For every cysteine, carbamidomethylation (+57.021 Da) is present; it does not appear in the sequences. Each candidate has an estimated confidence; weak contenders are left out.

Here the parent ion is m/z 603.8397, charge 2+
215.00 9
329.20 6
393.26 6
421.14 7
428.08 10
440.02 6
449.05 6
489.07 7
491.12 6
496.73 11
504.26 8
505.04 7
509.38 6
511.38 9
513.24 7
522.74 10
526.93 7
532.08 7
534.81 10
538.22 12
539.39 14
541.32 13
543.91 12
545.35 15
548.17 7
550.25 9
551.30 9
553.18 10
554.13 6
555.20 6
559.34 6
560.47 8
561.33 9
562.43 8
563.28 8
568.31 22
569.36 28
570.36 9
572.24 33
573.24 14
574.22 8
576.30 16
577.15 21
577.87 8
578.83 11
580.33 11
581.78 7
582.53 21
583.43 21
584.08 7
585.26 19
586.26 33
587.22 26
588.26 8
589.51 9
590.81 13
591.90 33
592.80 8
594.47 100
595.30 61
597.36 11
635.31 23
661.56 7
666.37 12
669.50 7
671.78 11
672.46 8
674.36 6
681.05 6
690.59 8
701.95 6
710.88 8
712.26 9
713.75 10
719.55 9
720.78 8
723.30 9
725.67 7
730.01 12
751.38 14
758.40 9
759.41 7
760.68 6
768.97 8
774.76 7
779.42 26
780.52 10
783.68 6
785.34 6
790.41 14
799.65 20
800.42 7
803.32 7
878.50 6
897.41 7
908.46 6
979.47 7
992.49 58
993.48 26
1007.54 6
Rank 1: TINVIQDLYK
Assignment confidence: 0.99
Other contenders: -
Calculated monoisotopic mass: 1205.6656 Da; Matched intensity: 24%
Annotation: 594.47 prec-H2O^2; 992.49 y8; 779.42 y6; 993.48 y8 13C; 541.32 b5; 538.22 y4; 666.37 y5; 496.73 y8^2; 780.52 y6 13C; 428.08 b4; 215.00 b2; 669.50 b6; 897.41 b8; 878.50 y7; 329.20 b3

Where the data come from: The digest was prepared with trypsin. Fragmentation type: CID. Low-resolution MS/MS; allow 0.5 m/z on fragment masses.